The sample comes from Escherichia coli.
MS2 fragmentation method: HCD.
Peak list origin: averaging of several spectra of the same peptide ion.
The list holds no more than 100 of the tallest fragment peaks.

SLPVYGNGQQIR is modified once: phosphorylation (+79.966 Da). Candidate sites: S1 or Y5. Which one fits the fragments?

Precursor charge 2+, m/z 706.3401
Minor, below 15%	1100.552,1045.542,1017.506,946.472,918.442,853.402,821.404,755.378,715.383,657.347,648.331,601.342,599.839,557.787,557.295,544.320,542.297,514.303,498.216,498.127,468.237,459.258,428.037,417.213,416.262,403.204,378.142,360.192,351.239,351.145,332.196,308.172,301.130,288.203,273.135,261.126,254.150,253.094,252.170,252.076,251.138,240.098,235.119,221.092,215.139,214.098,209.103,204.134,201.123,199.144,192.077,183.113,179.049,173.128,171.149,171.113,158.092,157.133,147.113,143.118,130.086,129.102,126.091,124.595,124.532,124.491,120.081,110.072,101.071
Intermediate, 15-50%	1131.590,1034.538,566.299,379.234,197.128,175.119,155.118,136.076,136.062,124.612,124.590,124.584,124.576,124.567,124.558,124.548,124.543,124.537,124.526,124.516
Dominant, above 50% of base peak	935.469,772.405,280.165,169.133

The site of modification is S1; the peptide is S(+79.97)LPVYGNGQQIR. Modification at S1 explains y10++ at 566.299, y8 at 935.469 and y9 at 1034.538; modification at Y5 does not.

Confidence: 0.99
What each peak is: 935.47 y8; 772.41 y7; 280.17 b3-H3PO4; 566.30 y10++; 1034.54 y9; 136.08 imm Y; 1131.59 y10; 175.12 y1; 379.23 b4-H3PO4; 601.34 y5; 657.35 p-H3PO4++; 715.38 y6; 360.19 internal-PVY; 183.11 b2-H3PO4; 918.44 y8-NH3; 253.09 a2; 288.20 y2; 416.26 y3; 557.79 y10-NH3++; 1017.51 y9-NH3; 468.24 y8++; 755.38 y7-NH3; 378.14 b3; 101.07 imm Q; 542.30 b5-H3PO4; 544.32 y4; 158.09 y1-NH3; 417.21 internal-PVYG